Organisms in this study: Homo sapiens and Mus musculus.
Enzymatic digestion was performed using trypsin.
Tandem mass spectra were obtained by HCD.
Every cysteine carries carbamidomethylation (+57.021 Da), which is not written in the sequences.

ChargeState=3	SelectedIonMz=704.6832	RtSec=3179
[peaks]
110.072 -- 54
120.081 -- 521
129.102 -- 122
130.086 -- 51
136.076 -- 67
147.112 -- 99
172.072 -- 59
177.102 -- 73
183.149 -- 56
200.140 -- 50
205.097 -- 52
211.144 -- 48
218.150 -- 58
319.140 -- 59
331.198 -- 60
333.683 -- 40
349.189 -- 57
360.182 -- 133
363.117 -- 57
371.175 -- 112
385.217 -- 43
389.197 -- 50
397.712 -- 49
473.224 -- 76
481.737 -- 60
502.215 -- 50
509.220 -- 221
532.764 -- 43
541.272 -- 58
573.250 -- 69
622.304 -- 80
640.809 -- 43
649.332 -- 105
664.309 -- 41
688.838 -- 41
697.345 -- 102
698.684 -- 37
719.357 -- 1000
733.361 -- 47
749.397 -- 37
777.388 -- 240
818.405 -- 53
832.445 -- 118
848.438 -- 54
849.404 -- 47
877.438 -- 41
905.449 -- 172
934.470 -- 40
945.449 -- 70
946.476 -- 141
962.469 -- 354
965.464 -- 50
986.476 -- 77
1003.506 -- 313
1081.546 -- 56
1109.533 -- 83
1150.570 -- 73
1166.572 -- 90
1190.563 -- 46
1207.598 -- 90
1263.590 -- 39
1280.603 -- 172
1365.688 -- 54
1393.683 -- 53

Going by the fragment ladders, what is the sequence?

A precursor at m/z 704.6832 with charge 3+ means a neutral mass of 2111.028 Da.

y ions: C-terminus first, starting mass water plus a proton (19.018):
y1 147.112: +128.094 = K
y2 218.150: +71.038 = A
y3 349.189: +131.039 = M
y4 509.220: +160.031 = C(+57.02)
y5 622.304: +113.084 = L/I
y6 719.357: +97.053 = P
y7 832.445: +113.088 = L/I
y8 946.476: +114.031 = N
y9 1003.506: +57.030 = G
y10 1150.570: +147.064 = F
y11 1207.598: +57.028 = G
Delta mass, final y ion to intact peptide (MH+): 904.44 = a gap (residues unknown)

b series, N-terminal end first, starting from the mass of a proton (1.007):
b(n) 385.217: +384.210 = a gap (residues unknown)
b(n) 649.332: +264.115 = a mass that would fit T + Y
b(n) 777.388: +128.056 = Q
b(n) 905.449: +128.061 = Q
b(n) 962.469: +57.020 = G
b(n) 1109.533: +147.064 = F
b(n) 1166.572: +57.039 = G
b(n) 1280.603: +114.031 = N
b(n) 1393.683: +113.080 = L/I

Combined: [384.210][264.115]QQGFGNLPLCMAK. These steps give only the mass of each gap. Leu and Ile weigh the same, so both are written L.

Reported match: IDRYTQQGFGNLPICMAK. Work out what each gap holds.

- IDR: calculated 384.212, observed 384.210
- YT: calculated 264.111, observed 264.115
Peptide mass: 2111.029 Da (calculated).

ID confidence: 99%
Peaks accounted for: y1 +K (147.11) | y2 +A (218.15) | y3 +M (349.19) | y4 +C (509.22) | y5 +I (622.30) | y6 +P (719.36) | y6++ (360.18) | y7 +L (832.45) | y8 +N (946.48) | y9 +G (1003.51) | y10 +F (1150.57) | y11 +G (1207.60) | b3 +IDR (385.22) | b5 +YT (649.33) | b6 +Q (777.39) | b6++ (389.20) | b7 +Q (905.45) | b8 +G (962.47) | b8++ (481.74) | b9 +F (1109.53) | b10 +G (1166.57) | b11 +N (1280.60) | b11++ (640.81) | b12 +L (1393.68) | b12++ (697.35) | y1-H2O (129.10) | y1-NH3 (130.09) | y2-H2O (200.14) | y9-NH3 (986.48) | y11-NH3 (1190.56) | b8-NH3 (945.45) | b8-NH3++ (473.22) | b11-NH3 (1263.59) | b12-NH3++ (688.84) | a6 (749.40) | a8 (934.47) | a9 (1081.55) | a12 (1365.69) | p-H2O+++ (698.68) | int. GN (172.07) | int. GF-CO (177.10) | int. LP-CO (183.15) | int. GF (205.10) | int. LP (211.14) | int. FGN (319.14) | int. CMA (363.12) | int. PIC (371.18) | int. PICM (502.22) | int. PICMA (573.25) | imm(F) (120.08) | imm(Y) (136.08)